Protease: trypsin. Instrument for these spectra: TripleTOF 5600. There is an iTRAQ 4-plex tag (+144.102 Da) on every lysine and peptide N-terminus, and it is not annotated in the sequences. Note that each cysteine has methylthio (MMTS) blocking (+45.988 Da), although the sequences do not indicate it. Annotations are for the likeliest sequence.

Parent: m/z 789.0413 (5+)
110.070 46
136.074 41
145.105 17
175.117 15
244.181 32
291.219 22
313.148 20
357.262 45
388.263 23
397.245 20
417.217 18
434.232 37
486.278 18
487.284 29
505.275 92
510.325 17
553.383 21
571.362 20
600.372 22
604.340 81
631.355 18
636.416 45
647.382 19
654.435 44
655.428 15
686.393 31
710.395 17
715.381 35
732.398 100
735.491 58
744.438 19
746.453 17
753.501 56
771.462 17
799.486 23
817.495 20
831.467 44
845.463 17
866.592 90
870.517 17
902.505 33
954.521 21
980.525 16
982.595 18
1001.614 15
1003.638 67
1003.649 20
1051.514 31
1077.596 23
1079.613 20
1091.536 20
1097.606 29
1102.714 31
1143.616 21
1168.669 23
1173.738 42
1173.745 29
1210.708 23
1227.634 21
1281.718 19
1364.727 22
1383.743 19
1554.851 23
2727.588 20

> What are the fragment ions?
175.117 [y1 +R]; 434.232 [y4 +TGT]; 505.275 [y5 +A]; 604.340 [y6 +V]; 732.398 [y7 +Q]; 831.467 [y8 +V]; 902.505 [y9 +A]; 1051.514 [y10 +C]; 244.181 [b1 +V]; 357.262 [b2 +L]; 553.383 [b4 +PV]; 654.435 [b5 +T]; 753.501 [b6 +V]; 866.592 [b7 +I]; 1003.638 [b8 +H]; 1102.714 [b9 +V]; 1173.745 [b10 +A]; 2727.588 [b24]; 417.217 [y4-NH3]; 715.381 [y7-NH3]; 636.416 [b5-H2O]; 735.491 [b6-H2O]; 397.245 [int(PVTV)]; 510.325 [int(PVTVI)]; 110.070 [Imm-H]; 136.074 [Imm-Y]

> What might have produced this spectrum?
VLPVTVIHVAPNTVAQVKDIATDGYCAVQVATGTR, firm, 99%

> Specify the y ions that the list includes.
y1, y4, y5, y6, y7, y8, y9 and y10.

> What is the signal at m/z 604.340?
m/z 604.340 corresponds to y6, i.e. the last 6 residues (VATGTR), charge 1+.

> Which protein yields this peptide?
Large ribosomal subunit protein uL3 (rplC, B5ELX9), residues 22 to 56.